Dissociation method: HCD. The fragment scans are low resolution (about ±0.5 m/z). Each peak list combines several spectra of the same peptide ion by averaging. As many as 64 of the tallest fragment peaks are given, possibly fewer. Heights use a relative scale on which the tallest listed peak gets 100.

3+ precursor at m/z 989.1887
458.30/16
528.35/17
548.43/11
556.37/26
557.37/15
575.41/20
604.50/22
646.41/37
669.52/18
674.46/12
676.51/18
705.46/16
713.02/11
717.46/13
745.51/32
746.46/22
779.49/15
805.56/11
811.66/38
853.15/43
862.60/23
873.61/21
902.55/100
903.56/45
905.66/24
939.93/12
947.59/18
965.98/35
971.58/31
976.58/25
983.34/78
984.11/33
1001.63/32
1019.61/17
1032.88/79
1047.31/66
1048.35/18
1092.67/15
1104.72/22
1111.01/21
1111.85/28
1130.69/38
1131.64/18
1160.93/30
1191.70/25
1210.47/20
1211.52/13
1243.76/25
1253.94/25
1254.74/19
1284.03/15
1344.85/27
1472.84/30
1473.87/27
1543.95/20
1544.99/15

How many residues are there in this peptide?
Number of residues: 29.

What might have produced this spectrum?
- APSGSFVVKPESVHAGATLEVPSEEILSK (prob. 0.99)

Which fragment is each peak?
805.56 -> y7+, 902.55 -> y8+, 1001.63 -> y9+, 1130.69 -> y10+, 1243.76 -> y11+, 1344.85 -> y12+, 1472.84 -> y14+, 1543.95 -> y15+, 1047.31 -> y20++, 1160.93 -> y22++, 1210.47 -> y23++, 1284.03 -> y24++, 965.98 -> y28+++, 646.41 -> b7+, 745.51 -> b8+, 873.61 -> b9+, 811.66 -> b17++, 1032.88 -> b21++, 1253.94 -> b25++, 853.15 -> b18-H2O++, 717.46 -> a8+, 903.56 -> y8+ isotope, 1131.64 -> y10+ isotope, 1473.87 -> y14+ isotope, 1544.99 -> y15+ isotope